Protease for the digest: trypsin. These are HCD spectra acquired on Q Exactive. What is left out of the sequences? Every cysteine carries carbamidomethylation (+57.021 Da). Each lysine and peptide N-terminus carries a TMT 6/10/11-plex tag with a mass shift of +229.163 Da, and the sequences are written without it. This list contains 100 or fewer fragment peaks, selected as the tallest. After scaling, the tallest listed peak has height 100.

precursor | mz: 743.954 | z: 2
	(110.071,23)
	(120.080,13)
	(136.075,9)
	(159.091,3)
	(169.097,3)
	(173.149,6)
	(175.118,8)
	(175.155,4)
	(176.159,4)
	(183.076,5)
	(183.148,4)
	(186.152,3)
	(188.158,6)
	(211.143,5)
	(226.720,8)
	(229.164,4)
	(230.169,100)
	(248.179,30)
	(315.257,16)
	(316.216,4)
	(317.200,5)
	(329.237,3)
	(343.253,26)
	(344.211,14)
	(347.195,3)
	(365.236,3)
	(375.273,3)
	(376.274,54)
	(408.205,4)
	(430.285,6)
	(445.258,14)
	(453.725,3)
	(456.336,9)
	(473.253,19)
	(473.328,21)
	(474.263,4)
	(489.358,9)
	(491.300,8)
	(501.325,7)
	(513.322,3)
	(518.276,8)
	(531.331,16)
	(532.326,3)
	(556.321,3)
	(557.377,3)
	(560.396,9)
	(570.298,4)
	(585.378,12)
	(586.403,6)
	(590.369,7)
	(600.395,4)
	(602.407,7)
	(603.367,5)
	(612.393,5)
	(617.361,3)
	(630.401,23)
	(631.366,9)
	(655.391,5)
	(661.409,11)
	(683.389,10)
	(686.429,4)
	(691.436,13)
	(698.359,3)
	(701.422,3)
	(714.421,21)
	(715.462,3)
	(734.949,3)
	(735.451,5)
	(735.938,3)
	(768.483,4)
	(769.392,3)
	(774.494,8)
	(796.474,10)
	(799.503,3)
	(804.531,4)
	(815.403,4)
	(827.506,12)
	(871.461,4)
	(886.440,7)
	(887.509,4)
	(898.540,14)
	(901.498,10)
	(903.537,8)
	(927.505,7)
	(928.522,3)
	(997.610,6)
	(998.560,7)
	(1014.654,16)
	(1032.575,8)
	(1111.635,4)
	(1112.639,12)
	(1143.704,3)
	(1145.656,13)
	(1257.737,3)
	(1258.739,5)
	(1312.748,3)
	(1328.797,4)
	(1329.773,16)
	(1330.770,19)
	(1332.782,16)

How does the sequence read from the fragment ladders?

The precursor at m/z 743.954, charge 2+, has a neutral mass of 1485.893 Da.

From a start of water plus a proton (19.018), the y ions read from the C-terminal end:
y1 376.274: +357.256 = K(+229.16)
y2 489.358: +113.084 = L/I
y3 560.396: +71.038 = A
y4 691.436: +131.040 = M
y? 1014.654: +323.218 = a gap, left open
y? 1143.704: +129.050 = E
Delta mass, final y ion to intact peptide (MH+): 343.20 = N with the terminal +229.16

b ladder, starting at 1.007 for a proton, read from the N-terminus:
b1 344.211: +343.204 = N with the terminal +229.16
b2 473.253: +129.042 = E
b3 570.298: +97.045 = P
b4 683.389: +113.091 = L/I
b5 796.474: +113.085 = L/I
b6 927.505: +131.031 = M
b7 998.560: +71.055 = A
b8 1111.635: +113.075 = L/I
Beyond the last b ion, up to the whole peptide (MH+, less water): 357.26 = K(+229.16)

The matched peptide reads NEPLIMALK and has a calculated mass of 1485.899 Da. Caveat: nothing in these steps tells L from I.

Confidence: secure, 99%
Interpreted peaks: {"y_1": 376.274, "y_2": 489.358, "y_3": 560.396, "y_4": 691.436, "y_7": 1014.654, "y_8": 1143.704, "b_1": 344.211, "b_2": 473.253, "b_3": 570.298, "b_4": 683.389, "b_5": 796.474, "b_6": 927.505, "b_7": 998.560, "b_8": 1111.635, "a_1": 316.216, "a_2": 445.258, "a_4": 655.391, "a_5": 768.483, "prec-18^2": 734.949, "prec-17^2": 735.451, "whole tag": 230.169, "b_2 iso1": 474.263, "b_6 iso1": 928.522}
Probable co-eluting peptide: ILEEIAVDK (2+), giving b_2 456.336, y_2 491.300, b_3 585.378, y_3 590.369, y_4 661.409, b_4 714.421, y_5 774.494, b_5 827.506, b_6 898.540, y_6 903.537, b_7 997.610, y_7 1032.575, b_8 1112.639, y_8 1145.656